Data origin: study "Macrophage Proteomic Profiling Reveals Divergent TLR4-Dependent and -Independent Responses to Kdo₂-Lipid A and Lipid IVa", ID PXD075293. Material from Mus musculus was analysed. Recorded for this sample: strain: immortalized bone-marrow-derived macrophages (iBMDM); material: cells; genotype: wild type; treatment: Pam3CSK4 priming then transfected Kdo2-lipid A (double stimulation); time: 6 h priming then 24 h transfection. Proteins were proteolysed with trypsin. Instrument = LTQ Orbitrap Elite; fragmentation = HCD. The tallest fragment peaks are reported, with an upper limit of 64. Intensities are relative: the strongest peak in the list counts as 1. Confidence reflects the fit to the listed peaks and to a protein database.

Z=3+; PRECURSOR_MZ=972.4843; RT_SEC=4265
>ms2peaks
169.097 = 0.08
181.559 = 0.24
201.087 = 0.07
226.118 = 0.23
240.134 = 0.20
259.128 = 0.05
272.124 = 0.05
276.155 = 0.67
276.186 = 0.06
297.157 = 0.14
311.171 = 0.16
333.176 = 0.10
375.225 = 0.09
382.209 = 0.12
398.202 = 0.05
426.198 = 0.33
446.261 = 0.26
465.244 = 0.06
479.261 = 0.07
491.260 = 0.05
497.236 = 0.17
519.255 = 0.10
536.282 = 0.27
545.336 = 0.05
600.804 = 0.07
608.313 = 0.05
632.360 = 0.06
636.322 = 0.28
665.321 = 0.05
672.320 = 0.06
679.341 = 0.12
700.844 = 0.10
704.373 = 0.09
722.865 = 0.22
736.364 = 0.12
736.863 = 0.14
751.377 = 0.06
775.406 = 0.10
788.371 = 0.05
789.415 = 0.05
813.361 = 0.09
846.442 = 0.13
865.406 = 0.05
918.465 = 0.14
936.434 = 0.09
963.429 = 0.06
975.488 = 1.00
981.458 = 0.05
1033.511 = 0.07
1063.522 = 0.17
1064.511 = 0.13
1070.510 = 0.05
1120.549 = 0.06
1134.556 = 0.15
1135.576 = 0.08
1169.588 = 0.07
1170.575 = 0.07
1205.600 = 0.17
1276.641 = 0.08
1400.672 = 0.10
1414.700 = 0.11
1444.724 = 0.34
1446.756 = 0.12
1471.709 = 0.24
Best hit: (+57.02)-APAPAAPAAAEPQAEAPAAAASSEQSVAVKE, probability 0.40
Peak assignments:
169.10 int(PA)
201.09 int(AE)
226.12 b2
240.13 int(APA)
259.13 y2-NH3
272.12 int(AAE)
276.16 y2
297.16 b3
311.17 int(APAA)
375.23 y3
382.21 int(PAAAA)
426.20 int(AEPQ)
446.26 y4
465.24 b5
479.26 int(PAAPAA)
497.24 int(PQAEA)
536.28 b6
545.34 y5
632.36 y6
704.37 b8
722.87 y15++
775.41 b9
846.44 b10
975.49 b11
1063.52 y10
1134.56 y11
1205.60 y12
1276.64 y13
1400.67 b15
1444.72 y15
1471.71 b16